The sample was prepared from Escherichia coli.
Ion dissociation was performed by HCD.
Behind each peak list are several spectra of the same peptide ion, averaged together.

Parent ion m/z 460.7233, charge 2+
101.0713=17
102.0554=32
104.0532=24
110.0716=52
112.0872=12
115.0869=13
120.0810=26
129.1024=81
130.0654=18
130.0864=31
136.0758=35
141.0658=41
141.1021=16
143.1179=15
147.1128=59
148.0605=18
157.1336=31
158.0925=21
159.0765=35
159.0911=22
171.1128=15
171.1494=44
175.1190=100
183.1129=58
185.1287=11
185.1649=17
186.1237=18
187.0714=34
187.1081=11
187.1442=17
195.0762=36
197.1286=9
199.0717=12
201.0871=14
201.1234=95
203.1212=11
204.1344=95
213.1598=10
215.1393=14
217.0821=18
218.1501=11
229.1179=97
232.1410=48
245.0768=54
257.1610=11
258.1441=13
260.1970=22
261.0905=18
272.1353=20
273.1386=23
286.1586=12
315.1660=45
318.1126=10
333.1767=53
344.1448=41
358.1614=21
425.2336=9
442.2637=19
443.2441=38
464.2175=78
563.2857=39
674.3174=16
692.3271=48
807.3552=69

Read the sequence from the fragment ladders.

Taking the precursor at m/z 460.7233 with its charge of 2+, we get a neutral mass of 919.432 Da.

y ions: C-terminus first, starting mass water plus a proton (19.018):
y1 147.1128: +128.0950 = K
y2 204.1344: +57.0216 = G
y3 333.1767: +129.0423 = E
y4 464.2175: +131.0408 = M
y5 563.2857: +99.0682 = V
y6 692.3271: +129.0414 = E
y7 807.3552: +115.0281 = D
Step from the last y ion to MH+: 113.08 = L/I

b series (read from the N-terminus; start 1.007, a proton):
b2 229.1179: +228.1106 = a gap that may be D + L/I, or E + V, or M + P (this step gives no order)
b3 358.1614: +129.0435 = E

Matched peptide: LDEVMEGK. Calculated mass: 919.432 Da. The mass differences alone cannot distinguish L from I.

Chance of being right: 99%
Peak annotations: 102.06 -> immonium E; 104.05 -> immonium M; 129.10 -> y1-H2O; 130.09 -> y1-NH3; 147.11 -> y1; 186.12 -> y2-H2O; 187.11 -> y2-NH3; 201.12 -> a2; 204.13 -> y2; 229.12 -> b2; 273.14 -> y5-H2O²⁺; 315.17 -> y3-H2O; 318.11 -> internal-MEG; 333.18 -> y3; 344.14 -> internal-DEV; 358.16 -> b3; 464.22 -> y4; 563.29 -> y5; 674.32 -> y6-H2O; 692.33 -> y6; 807.36 -> y7